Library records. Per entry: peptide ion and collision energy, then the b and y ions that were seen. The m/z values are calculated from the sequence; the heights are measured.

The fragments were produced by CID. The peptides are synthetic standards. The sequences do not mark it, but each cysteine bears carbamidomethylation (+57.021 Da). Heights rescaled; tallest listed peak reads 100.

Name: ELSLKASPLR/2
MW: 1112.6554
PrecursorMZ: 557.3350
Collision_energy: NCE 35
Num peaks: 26
175.119 5 y1
243.134 6 b2
272.166 1 y5 2+
286.176 1 b5 2+
288.203 1 y2
321.695 1 b6 2+
330.166 7 b3
336.214 9 y6 2+
365.211 1 b7 2+
385.256 12 y3
392.756 9 y7 2+
436.272 57 y8 2+
443.250 4 b4
470.279 2 b9 2+
472.288 46 y4
492.814 47 y9 2+
543.325 100 y5
571.345 4 b5
642.382 11 b6
671.420 54 y6
729.414 5 b7
784.504 13 y7
826.467 2 b8
871.536 19 y8
939.551 6 b9
984.620 2 y9

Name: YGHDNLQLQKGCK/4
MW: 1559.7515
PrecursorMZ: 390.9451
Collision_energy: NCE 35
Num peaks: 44
147.113 2 y1
154.075 1 y2 2+
179.579 1 b3 2+
182.586 1 y3 2+
207.444 1 y5 3+
221.092 1 b2
237.093 5 b4 2+
245.139 1 y6 3+
246.634 1 y4 2+
287.825 1 y7 3+
294.114 2 b5 2+
307.143 1 y2
310.663 3 y5 2+
325.520 7 y8 3+
350.656 4 b6 2+
358.151 4 b3
363.534 1 y9 3+
364.165 6 y3
367.205 54 y6 2+
401.877 1 y10 3+
414.685 4 b7 2+
431.234 29 y7 2+
447.563 2 y11 3+
466.570 100 y12 3+
471.227 2 b8 2+
472.223 1 b12 3+
473.178 2 b4
487.776 11 y8 2+
492.260 5 y4
535.257 1 b9 2+
544.798 9 y9 2+
587.221 4 b5
599.304 1 b10 2+
602.311 5 y10 2+
620.318 1 y5
627.815 1 b11 2+
670.841 1 y11 2+
699.351 1 y12 2+
700.305 2 b6
733.403 1 y6
828.363 1 b7
861.461 1 y7
941.448 1 b8
1069.506 1 b9

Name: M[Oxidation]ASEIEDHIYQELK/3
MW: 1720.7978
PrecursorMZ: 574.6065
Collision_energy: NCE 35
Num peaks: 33
195.123 1 y3 2+
219.080 8 b2
259.153 1 y4 2+
260.197 8 y2
306.112 3 b3
340.684 1 y5 2+
389.239 1 y3
397.226 1 y6 2+
435.154 2 b4
465.756 6 y7 2+
517.298 2 y4
521.729 1 b9 2+
523.269 18 y8 2+
587.791 19 y9 2+
603.261 1 b10 2+
644.333 12 y10 2+
667.290 3 b11 2+
677.281 1 b6
680.361 8 y5
708.854 20 y11 2+
731.811 7 b12 2+
752.370 100 y12 2+
787.888 22 y13 2+
788.353 22 b13 2+
793.445 8 y6
929.367 1 b8
930.504 1 y7
1042.451 1 b9
1045.531 1 y8
1174.574 1 y9
1205.514 1 b10
1333.573 1 b11
1462.615 1 b12

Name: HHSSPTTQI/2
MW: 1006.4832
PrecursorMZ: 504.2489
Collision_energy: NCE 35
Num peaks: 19
225.098 1 b4 2+
260.160 8 y2
273.625 1 b5 2+
275.125 5 b2
324.148 3 b6 2+
361.208 7 y3
362.157 2 b3
374.672 8 b7 2+
438.702 100 b8 2+
449.189 14 b4
462.256 1 y4
546.242 1 b5
559.309 14 y5
646.341 3 y6
647.290 14 b6
733.373 2 y7
748.337 19 b7
870.432 1 y8
876.396 6 b8

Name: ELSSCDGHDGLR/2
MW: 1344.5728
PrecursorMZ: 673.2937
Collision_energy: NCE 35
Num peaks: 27
243.134 11 b2
288.203 3 y2
330.166 2 b3
345.224 30 y3
385.183 1 y7 2+
417.198 3 b4
460.251 15 y4
465.198 11 y8 2+
501.185 3 b9 2+
508.714 17 y9 2+
552.230 100 y10 2+
577.229 3 b5
586.238 8 b11 2+
597.310 9 y5
608.772 22 y11 2+
654.332 32 y6
692.256 3 b6
749.277 1 b7
769.359 23 y7
886.336 10 b8
929.389 15 y8
1001.363 15 b9
1016.421 11 y9
1058.384 2 b10
1103.453 27 y10
1171.468 13 b11
1216.537 4 y11